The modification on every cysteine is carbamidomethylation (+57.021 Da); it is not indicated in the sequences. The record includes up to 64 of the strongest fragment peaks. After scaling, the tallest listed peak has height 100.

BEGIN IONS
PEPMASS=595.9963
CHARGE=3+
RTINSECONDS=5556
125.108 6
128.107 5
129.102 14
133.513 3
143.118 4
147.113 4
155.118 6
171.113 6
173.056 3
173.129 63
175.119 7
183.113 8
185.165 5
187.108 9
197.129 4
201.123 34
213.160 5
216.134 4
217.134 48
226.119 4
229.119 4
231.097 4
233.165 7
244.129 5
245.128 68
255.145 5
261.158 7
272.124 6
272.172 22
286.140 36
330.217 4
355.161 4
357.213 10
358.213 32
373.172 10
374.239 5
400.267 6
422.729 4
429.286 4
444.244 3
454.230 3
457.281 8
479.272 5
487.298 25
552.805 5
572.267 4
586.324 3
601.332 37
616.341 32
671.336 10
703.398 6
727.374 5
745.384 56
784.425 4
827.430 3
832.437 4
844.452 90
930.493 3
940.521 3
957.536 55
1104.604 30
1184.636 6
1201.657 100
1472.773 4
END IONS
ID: LSIGDVPFIVEESKPR
Match confidence: 99%
Elemental formula: C81H132N20O25 | Precursor mass error: -0.1 ppm | Share of listed intensity explained: 88% | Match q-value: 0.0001 | Stretches of unproven order: L1-S2, G4-V6
Ion assignments:
m/z 143.118: internal IG-CO
m/z 171.113: internal IG
m/z 173.056: internal GD
m/z 173.129: a2+
m/z 175.119: y1+
m/z 183.113: b2-H2O+
m/z 185.165: internal IV-CO
m/z 197.129: internal VP
m/z 201.123: b2+
m/z 213.160: internal IV
m/z 216.134: internal SK
m/z 217.134: internal PF-CO
m/z 229.119: internal VE
m/z 233.165: internal FI-CO
m/z 245.128: internal PF
m/z 255.145: y2-NH3+
m/z 261.158: internal FI
m/z 272.124: internal GDV
m/z 272.172: y2+
m/z 286.140: internal IGD
m/z 358.213: internal PFI
m/z 373.172: internal SIGD
m/z 400.267: y3+
m/z 422.729: y7++
m/z 457.281: internal VPFI
m/z 479.272: y8++
m/z 487.298: y4+
m/z 552.805: y9++
m/z 586.324: internal PFIVE
m/z 601.332: y10++
m/z 616.341: y5+
m/z 727.374: y6-H2O+
m/z 745.384: y6+
m/z 784.425: y14-H2O++
m/z 827.430: y7-NH3+
m/z 844.452: y7+
m/z 957.536: y8+
m/z 1104.604: y9+
m/z 1184.636: y10-NH3+
m/z 1201.657: y10+
m/z 1472.773: y13+

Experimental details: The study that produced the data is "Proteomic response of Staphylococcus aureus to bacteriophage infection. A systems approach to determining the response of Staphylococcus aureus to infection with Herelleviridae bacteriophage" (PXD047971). The sample is from Staphylococcus aureus. Sample conditions: strain: SA191REV (sequence type 239); material: cells; medium: LB. The proteins underwent trypsin digestion. The data come from Q Exactive HF.